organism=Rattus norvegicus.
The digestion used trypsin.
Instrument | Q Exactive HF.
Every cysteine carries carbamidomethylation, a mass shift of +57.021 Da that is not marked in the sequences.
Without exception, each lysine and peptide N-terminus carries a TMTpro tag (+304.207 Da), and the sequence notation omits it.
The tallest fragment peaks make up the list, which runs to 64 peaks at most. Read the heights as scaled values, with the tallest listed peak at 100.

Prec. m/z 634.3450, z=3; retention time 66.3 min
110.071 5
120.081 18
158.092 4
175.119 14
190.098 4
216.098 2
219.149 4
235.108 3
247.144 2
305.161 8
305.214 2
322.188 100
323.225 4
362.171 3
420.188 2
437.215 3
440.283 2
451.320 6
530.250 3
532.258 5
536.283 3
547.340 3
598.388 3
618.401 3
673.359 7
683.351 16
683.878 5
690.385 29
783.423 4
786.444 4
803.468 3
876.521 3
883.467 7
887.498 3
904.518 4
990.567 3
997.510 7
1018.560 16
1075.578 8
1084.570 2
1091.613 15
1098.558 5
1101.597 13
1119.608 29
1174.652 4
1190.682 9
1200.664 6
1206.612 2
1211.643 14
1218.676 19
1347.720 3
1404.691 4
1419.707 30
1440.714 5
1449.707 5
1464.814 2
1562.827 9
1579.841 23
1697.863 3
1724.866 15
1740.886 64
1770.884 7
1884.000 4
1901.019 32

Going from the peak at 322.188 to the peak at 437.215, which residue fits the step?
Peak-to-peak difference 115.027; matches aspartate (D), residue mass 115.027.

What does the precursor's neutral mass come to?
The value is 1900.013 Da, the product of (m/z − 1.00728) and 3.

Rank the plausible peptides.
1. RGGDLTNTVFVDFR [99%]

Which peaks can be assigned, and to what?
y1+ = 175.119, y2+ = 322.188, y3+ = 437.215, y4+ = 536.283, y5+ = 683.351, y7+ = 883.467, y8+ = 997.510, y9+ = 1098.558, y10+ = 1211.643, y13+ = 1440.714, b4+ = 690.385, b5+ = 803.468, b6+ = 904.518, b7+ = 1018.560, b8+ = 1119.608, b9+ = 1218.676, b11+ = 1464.814, b12+ = 1579.841, y1-NH3+ = 158.092, y2-NH3+ = 305.161, y3-NH3+ = 420.188, b4-NH3+ = 673.359, b5-NH3+ = 786.444, b6-NH3+ = 887.498, b8-H2O+ = 1101.597, b9-H2O+ = 1200.664, b12-NH3+ = 1562.827, a6+ = 876.521, a7+ = 990.567, a8+ = 1091.613, a9+ = 1190.682, prec+ = 1901.019, int TN = 216.098, int VF-CO = 219.149, int VF = 247.144, int FVD = 362.171, immonium F = 120.081, whole tag = 305.214